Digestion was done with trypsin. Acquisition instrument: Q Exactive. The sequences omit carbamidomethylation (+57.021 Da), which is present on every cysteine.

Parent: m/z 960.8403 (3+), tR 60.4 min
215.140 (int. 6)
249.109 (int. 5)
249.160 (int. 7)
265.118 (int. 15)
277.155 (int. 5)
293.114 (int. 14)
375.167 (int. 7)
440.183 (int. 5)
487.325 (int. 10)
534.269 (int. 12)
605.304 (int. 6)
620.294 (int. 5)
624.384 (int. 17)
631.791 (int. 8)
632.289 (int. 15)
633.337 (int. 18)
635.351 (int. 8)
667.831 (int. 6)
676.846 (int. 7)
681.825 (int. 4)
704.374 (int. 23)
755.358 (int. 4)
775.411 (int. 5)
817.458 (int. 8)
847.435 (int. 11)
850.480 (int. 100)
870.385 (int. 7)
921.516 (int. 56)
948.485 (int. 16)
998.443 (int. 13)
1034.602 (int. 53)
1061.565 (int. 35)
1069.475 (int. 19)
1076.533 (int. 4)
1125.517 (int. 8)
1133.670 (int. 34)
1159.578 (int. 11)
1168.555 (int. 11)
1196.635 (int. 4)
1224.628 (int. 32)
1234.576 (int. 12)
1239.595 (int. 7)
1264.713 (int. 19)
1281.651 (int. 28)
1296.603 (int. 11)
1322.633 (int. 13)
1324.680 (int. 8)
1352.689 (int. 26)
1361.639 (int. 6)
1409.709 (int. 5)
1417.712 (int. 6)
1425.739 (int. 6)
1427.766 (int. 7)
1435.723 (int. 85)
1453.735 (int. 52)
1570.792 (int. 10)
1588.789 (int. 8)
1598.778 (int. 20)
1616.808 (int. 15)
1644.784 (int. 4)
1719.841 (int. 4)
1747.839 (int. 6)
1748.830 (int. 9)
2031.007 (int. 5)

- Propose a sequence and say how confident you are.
  IYTTRPDTLYGATYMVLAPEHGLVAK [0.99]

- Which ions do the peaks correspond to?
  487.325 -> y5+; 624.384 -> y6+ +H; 850.480 -> y8+ +PE; 921.516 -> y9+ +A; 1034.602 -> y10+ +L; 1133.670 -> y11+ +V; 1264.713 -> y12+ +M; 1427.766 -> y13+ +Y; 277.155 -> b2+ +IY; 635.351 -> b5+ +TTR; 847.435 -> b7+ +PD; 948.485 -> b8+ +T; 1061.565 -> b9+ +L; 1224.628 -> b10+ +Y; 1281.651 -> b11+ +G; 1352.689 -> b12+ +A; 676.846 -> b12++; 1453.735 -> b13+ +T; 1616.808 -> b14+ +Y; 1747.839 -> b15+ +M; 1435.723 -> b13-H2O+; 1598.778 -> b14-H2O+; 249.160 -> a2+; 1196.635 -> a10+; 1425.739 -> a13+; 1719.841 -> a15+; 265.118 -> int(YT); 534.269 -> int(PEHGL); 633.337 -> int(PEHGLV); 1748.830 -> b15+ iso1
Probable co-eluting peptide: TIMDYGAVAGASYTDEQK/2 at m/z 960.44, with 215.140 -> b2+; 620.294 -> y5+; 870.385 -> y7+; 998.443 -> y9+; 1069.475 -> y10+; 1168.555 -> y11+; 1239.595 -> y12+; 1296.603 -> y13+